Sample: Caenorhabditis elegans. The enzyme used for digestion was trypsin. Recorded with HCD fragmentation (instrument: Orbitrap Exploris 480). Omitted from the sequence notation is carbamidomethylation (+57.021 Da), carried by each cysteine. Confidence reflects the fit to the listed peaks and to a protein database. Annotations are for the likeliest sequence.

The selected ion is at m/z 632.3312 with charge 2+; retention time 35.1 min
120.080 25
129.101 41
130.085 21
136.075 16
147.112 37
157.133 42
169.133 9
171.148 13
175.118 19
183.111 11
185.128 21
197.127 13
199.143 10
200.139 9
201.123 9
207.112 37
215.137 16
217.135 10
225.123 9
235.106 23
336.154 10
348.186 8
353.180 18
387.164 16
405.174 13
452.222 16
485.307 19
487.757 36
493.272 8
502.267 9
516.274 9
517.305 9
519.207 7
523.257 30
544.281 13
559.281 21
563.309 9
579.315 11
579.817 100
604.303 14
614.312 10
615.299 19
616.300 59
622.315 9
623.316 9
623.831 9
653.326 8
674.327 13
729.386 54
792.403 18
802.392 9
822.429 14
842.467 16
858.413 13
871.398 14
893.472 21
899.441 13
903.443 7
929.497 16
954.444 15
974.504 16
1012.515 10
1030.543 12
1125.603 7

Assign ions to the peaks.
- 147.112: y1 +K
- 493.272: y4 +FAQ
- 622.315: y5 +E
- 822.429: y7 +SI
- 893.472: y8 +A
- 129.101: y1-18
- 130.085: y1-17
- 604.303: y5-18
- 502.267: y9-18(2+)
- 225.123: b2-18
- 353.180: b3-18
- 215.137: a2
- 623.316: parent-18(2+)
- 120.080: F immonium

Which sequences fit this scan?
{"ELQASIEFAQK": 0.98}

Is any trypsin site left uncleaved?
No missed sites.

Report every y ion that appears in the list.
y1, y4, y5, y7 and y8.

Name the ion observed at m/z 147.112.
The identity of the m/z 147.112 peak is y1: the last residue (K), charge 1+.